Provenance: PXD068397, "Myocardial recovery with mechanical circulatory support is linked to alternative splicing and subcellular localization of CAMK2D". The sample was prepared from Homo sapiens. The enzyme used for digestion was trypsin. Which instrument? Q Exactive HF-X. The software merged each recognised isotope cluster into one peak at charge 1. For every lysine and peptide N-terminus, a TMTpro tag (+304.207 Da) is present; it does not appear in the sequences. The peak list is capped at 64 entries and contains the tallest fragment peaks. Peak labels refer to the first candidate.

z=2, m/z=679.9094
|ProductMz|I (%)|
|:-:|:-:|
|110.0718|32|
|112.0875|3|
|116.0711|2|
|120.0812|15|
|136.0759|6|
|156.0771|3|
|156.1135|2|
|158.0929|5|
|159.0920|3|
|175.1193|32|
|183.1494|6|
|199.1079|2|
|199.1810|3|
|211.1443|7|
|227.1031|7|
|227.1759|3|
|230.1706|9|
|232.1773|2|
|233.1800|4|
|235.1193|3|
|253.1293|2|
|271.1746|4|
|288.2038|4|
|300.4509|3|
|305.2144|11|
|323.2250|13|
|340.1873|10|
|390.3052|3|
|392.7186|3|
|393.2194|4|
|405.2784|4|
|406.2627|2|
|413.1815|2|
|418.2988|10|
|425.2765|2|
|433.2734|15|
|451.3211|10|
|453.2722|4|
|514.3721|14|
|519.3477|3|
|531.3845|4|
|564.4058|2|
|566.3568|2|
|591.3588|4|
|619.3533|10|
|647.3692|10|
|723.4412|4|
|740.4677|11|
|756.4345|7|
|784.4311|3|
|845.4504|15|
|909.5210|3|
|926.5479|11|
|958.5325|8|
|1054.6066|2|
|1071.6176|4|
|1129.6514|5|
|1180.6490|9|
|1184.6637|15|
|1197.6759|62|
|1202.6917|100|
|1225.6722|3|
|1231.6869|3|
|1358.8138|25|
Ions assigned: 175.1193: y1; 288.2038: y2; 514.3721: y4; 740.4677: y6; 926.5479: y7; 433.2734: b1; 619.3533: b2; 845.4504: b4; 958.5325: b5; 1071.6176: b6; 158.0929: y1-17; 271.1746: y2-17; 723.4412: y6-17; 909.5210: y7-17; 405.2784: a1; 591.3588: a2; 1358.8138: prec; 340.1873: int. PEL; 413.1815: int. WPE; 453.2722: int. PELL; 566.3568: int. PELLL; 112.0875: R-17 immonium; 159.0920: W immonium; 305.2144: intact tag
Candidates:
* QWPELLLR [98%]
Theoretical neutral mass: 1357.8043 Da; Explained intensity: 35%; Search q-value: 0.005